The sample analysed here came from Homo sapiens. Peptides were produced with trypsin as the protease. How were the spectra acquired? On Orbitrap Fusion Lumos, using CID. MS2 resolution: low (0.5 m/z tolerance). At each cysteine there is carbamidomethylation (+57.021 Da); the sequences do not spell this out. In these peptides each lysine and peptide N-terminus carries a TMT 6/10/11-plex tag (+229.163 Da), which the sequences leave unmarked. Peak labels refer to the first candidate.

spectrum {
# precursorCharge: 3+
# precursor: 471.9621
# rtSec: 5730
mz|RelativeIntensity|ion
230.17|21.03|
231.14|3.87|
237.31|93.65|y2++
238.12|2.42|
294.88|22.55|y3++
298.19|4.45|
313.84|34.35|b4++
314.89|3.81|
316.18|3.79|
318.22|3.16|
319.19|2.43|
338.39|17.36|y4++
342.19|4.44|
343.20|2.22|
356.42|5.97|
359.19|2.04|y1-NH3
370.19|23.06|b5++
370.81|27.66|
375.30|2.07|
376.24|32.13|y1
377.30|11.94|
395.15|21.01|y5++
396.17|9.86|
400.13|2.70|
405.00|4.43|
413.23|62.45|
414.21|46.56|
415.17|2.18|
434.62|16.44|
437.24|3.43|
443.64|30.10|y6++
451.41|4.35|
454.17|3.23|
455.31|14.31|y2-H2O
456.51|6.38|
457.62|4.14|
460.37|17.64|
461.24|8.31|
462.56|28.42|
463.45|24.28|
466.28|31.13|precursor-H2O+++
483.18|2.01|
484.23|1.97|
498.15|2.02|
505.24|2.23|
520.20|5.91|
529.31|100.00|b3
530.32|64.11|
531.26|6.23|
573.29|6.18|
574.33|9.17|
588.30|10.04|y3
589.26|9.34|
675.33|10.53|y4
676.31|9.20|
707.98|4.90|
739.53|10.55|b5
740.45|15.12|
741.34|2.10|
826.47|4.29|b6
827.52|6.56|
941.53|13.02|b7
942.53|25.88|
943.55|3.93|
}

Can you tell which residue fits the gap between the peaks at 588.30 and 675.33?
A residue mass of 87.03, that of serine (S), matches the observed gap of 87.03.

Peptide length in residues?
It contains 9 residues.

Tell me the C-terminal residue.
Lysine [K].

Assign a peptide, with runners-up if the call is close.
  SLVPLSDPK (0.99)

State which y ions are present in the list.
y1, y2, y3, y4, y5 and y6.